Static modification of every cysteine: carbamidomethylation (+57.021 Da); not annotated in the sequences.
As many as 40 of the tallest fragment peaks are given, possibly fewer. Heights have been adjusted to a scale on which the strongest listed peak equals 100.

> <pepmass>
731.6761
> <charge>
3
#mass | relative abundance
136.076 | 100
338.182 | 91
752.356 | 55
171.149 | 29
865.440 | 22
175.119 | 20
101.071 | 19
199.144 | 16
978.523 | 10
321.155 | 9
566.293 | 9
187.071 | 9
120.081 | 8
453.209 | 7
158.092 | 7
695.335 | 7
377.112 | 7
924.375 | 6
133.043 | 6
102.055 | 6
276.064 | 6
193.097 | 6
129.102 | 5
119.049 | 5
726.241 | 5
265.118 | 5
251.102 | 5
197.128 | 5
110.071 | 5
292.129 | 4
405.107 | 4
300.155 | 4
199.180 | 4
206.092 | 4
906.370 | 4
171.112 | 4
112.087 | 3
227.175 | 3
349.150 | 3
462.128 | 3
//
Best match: VVYTCDEGYQLLGEIDYR [secure]
Calculated mass: 2192.0096 Da; Explained intensity: 91%; Backbone bonds with an ion: 10 of 17; Precursor neutral mass: 2192.006 Da
Matched peaks:
* 101.071 = Imm-Q
* 102.055 = Imm-E
* 112.087 = Imm-R-NH3
* 133.043 = Imm-C(cam)
* 136.076 = Imm-Y
* 158.092 = y1-NH3+
* 171.112 = LG internal
* 171.149 = a2+
* 175.119 = y1+
* 187.071 = EG internal
* 199.144 = b2+
* 199.180 = LL-CO internal
* 227.175 = LL internal
* 265.118 = YT internal
* 276.064 = CD internal
* 292.129 = YQ internal
* 300.155 = LGE internal
* 321.155 = y2-NH3+
* 338.182 = y2+
* 349.150 = GYQ internal
* 377.112 = TCD internal
* 405.107 = CDE internal
* 453.209 = y3+
* 462.128 = CDEG internal
* 566.293 = y4+
* 695.335 = y5+
* 752.356 = y6+
* 865.440 = y7+
* 906.370 = b8-H2O+
* 924.375 = b8+
* 978.523 = y8+

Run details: The specimen is from Rattus norvegicus. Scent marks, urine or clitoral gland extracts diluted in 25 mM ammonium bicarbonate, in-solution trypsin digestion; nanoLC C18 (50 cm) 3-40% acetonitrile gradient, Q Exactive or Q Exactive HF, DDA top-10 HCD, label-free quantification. Sample details: method: nanoLC-MS/MS, data-dependent acquisition, label-free. The proteins had been digested by trypsin.